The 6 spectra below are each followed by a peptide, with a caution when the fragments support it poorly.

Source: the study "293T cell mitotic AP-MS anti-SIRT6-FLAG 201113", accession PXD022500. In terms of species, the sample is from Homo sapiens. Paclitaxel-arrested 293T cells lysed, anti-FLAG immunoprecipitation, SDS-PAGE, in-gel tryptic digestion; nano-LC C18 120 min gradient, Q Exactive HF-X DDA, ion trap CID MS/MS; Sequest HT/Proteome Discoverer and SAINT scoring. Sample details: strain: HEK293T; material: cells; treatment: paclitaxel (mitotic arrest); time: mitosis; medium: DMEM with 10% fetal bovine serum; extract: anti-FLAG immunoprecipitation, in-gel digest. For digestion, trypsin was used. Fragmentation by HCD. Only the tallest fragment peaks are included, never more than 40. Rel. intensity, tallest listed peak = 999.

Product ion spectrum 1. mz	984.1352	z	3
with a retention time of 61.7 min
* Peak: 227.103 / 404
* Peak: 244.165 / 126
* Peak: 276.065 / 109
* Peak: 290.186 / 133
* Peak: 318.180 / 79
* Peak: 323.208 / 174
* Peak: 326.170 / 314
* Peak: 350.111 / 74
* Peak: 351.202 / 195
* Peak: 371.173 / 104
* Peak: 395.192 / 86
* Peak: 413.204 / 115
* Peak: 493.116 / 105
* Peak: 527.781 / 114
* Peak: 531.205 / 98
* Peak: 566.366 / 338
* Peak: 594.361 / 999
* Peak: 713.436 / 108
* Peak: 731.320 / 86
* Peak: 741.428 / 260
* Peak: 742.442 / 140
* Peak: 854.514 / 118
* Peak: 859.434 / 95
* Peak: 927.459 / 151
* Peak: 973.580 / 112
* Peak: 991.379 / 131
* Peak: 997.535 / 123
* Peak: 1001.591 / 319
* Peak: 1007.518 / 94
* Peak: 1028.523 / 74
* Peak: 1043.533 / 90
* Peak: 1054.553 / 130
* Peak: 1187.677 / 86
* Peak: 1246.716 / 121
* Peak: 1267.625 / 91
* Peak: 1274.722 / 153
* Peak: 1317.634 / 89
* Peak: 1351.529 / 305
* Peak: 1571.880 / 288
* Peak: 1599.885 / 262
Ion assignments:
m/z 227.103: int. PE
m/z 244.165: y2
m/z 276.065: b2
m/z 326.170: int. VPE
m/z 351.202: int. PPK[+27.9949]
m/z 371.173: int. PC[+57.0215]I
m/z 413.204: int. PEVS
m/z 493.116: b4
m/z 531.205: int. PC[+57.0215]IC[+57.0215]
m/z 594.361: y5
m/z 731.320: int. PC[+57.0215]IC[+57.0215]TV
m/z 741.428: y6
m/z 854.514: y7
m/z 991.379: b8
m/z 1001.591: y8
m/z 1187.677: y10
m/z 1274.722: y11
m/z 1351.529: b11
m/z 1599.885: y14
Interpretation: DC[+57.0215]GC[+57.0215]KPC[+57.0215]IC[+57.0215]TVPEVSSVFIFPPK[+27.9949]PK, probability 0.40
Neutral mass: 2949.384 Da

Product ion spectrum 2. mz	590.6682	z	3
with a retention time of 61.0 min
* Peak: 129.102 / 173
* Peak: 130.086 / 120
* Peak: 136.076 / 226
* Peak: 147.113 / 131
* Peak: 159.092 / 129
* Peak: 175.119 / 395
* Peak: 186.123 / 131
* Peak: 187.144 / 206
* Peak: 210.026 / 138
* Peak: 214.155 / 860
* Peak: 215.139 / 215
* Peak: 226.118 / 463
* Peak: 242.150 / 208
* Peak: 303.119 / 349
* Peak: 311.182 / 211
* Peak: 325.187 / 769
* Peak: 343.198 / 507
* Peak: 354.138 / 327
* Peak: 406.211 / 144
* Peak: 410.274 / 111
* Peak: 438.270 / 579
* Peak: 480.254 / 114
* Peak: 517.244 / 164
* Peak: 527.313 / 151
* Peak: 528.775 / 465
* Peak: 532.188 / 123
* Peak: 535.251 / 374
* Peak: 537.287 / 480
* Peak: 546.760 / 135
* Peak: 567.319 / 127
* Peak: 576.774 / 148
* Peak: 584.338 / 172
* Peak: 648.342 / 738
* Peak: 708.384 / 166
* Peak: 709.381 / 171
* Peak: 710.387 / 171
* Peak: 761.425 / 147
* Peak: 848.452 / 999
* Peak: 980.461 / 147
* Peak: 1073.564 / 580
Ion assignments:
m/z 129.102: y1-H2O
m/z 130.086: y1-NH3
m/z 147.113: y1
m/z 187.144: int. IT-CO
m/z 214.155: a2
m/z 215.139: int. IT
m/z 226.118: int. PQ
m/z 242.150: b2
m/z 325.187: b3-H2O
m/z 343.198: b3
m/z 406.211: y3
m/z 438.270: b4-H2O
m/z 480.254: y8-NH3^2
m/z 517.244: y4-H2O
m/z 527.313: b5
m/z 528.775: y9-NH3^2
m/z 535.251: y4
m/z 537.287: y9^2
m/z 584.338: b6
m/z 648.342: y5
m/z 761.425: y6
m/z 848.452: y7
m/z 1073.564: y9
Interpretation: [+57.0215]-AITIAGIPQSIIEC[+57.0215]VK, probability 0.75
Neutral mass: 1768.983 Da

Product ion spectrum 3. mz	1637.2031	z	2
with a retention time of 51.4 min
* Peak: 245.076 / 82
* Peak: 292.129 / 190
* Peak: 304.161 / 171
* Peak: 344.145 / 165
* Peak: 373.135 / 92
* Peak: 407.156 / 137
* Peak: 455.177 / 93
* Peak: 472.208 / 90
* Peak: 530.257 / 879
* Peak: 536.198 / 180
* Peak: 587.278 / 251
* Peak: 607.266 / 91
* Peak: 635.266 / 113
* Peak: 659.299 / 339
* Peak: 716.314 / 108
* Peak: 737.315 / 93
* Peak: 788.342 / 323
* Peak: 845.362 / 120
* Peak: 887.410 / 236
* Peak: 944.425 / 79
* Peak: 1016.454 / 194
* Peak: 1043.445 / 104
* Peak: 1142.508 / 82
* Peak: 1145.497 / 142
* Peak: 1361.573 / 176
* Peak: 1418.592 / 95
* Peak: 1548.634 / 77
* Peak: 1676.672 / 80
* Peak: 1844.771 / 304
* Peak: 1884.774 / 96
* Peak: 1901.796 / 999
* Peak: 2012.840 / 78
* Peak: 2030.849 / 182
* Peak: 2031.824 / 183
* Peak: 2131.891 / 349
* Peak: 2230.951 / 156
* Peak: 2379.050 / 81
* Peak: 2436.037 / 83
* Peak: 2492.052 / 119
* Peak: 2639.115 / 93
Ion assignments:
m/z 245.076: int. DE
m/z 292.129: b2
m/z 304.161: y2
m/z 344.145: int. DEV
m/z 373.135: int. QDE
m/z 407.156: b3
m/z 530.257: y4
m/z 536.198: b4
m/z 635.266: b5
m/z 659.299: y5
m/z 788.342: y6
m/z 887.410: y7
m/z 1016.454: y8
m/z 1043.445: b9
m/z 1142.508: b10
m/z 1145.497: y9
m/z 1361.573: y11
m/z 1676.672: y13
m/z 1884.774: y15-NH3
m/z 1901.796: y15
m/z 2012.840: y16-H2O
m/z 2030.849: y16
m/z 2131.891: y17
m/z 2230.951: y18
m/z 2492.052: y21
m/z 2639.115: y22
Interpretation: YQDEVFGGFVTEPQEE[+57.0215]SEEEVEEPEER, probability 0.30 or YQDEVFGGFVTEPQE[+57.0215]ESEEEVEEPEER, probability 0.25 or YQDEVFGGFVTEPQEESE[+57.0215]EEVEEPEER, probability 0.20
Localization is not certain.
Neutral mass: 3272.392 Da

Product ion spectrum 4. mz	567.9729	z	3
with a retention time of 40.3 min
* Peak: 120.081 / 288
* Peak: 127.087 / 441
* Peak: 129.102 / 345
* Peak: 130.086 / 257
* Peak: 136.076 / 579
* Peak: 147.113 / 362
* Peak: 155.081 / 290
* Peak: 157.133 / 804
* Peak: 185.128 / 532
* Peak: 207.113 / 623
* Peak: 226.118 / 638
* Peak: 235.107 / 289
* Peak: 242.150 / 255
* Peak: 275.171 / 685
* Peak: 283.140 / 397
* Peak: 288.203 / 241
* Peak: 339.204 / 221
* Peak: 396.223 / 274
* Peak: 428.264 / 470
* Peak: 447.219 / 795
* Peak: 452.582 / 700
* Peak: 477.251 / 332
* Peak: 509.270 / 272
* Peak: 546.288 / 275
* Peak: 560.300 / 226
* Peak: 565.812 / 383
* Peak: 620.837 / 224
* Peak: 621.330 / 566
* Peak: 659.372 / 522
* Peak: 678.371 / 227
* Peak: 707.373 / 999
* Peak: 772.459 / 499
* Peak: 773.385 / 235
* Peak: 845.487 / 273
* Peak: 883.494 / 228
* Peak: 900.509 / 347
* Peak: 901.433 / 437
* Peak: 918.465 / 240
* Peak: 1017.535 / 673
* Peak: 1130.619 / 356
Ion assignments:
m/z 120.081: F immonium
m/z 129.102: y1-H2O
m/z 130.086: y1-NH3
m/z 147.113: y1
m/z 157.133: a2
m/z 185.128: b2
m/z 226.118: int. AGP
m/z 242.150: b3
m/z 275.171: y3
m/z 283.140: int. GPQ
m/z 339.204: b4
m/z 396.223: int. GPQL
m/z 447.219: y5
m/z 560.300: y6
m/z 707.373: y7
Interpretation: LAGPQLVQM[+57.0215]FIGDGAK, probability 0.25 or [+57.0215]-LAGPQLVQMFIGDGAK, probability 0.10
Localization is not certain.
Neutral mass: 1700.897 Da

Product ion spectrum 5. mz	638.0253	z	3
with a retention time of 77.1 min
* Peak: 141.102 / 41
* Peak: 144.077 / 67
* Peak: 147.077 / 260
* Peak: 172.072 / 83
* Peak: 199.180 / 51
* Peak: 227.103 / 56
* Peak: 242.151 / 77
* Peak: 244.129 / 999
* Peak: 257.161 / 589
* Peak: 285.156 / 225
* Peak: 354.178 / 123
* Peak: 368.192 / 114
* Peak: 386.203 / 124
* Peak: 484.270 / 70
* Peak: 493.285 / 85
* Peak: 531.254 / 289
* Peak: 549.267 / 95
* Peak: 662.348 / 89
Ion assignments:
m/z 144.077: a1
m/z 147.077: y1
m/z 172.072: b1
m/z 227.103: y2-NH3
m/z 242.151: int. LQ
m/z 244.129: y2
m/z 257.161: a2
m/z 285.156: b2
m/z 354.178: int. PAGQ
m/z 368.192: b3-H2O
m/z 386.203: b3
m/z 531.254: b4-H2O
m/z 549.267: b4
m/z 662.348: b5
Interpretation: [+57.0215]-NITYLPAGQSVLLQLPQ, probability 0.40
Neutral mass: 1911.054 Da

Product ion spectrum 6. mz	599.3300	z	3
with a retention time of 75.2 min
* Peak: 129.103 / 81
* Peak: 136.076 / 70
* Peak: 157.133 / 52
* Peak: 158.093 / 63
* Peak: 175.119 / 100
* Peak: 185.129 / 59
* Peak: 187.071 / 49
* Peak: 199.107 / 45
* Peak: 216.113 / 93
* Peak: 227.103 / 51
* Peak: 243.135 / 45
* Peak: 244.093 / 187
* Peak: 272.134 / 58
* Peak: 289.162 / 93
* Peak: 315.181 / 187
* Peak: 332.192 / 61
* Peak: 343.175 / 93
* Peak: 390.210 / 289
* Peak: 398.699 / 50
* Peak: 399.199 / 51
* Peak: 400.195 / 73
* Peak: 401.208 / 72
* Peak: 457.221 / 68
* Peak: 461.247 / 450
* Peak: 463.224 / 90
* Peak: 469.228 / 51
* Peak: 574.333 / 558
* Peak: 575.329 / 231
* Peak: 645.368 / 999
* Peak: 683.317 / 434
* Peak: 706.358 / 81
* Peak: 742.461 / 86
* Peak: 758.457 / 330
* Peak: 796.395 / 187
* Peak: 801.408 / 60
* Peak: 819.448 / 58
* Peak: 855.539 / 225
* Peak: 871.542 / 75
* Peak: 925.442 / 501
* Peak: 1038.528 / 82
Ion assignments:
m/z 157.133: int. IA-CO
m/z 158.093: y1-NH3
m/z 175.119: y1
m/z 185.129: int. IA
m/z 199.107: int. PE-CO
m/z 216.113: a1
m/z 227.103: int. PE
m/z 243.135: int. EI
m/z 272.134: y3-NH3
m/z 289.162: y3
m/z 315.181: a2
m/z 343.175: b2
m/z 390.210: y4
m/z 400.195: b3
m/z 457.221: b4
m/z 461.247: y5
m/z 469.228: int. PEIE
m/z 574.333: y6
m/z 645.368: y7
m/z 683.317: b6
m/z 758.457: y8
m/z 796.395: b7
m/z 871.542: y9
m/z 925.442: b8
m/z 1038.528: b9
Interpretation: [+57.0215]-WVGGPEIELIAIATGGR, probability 0.75
Neutral mass: 1794.968 Da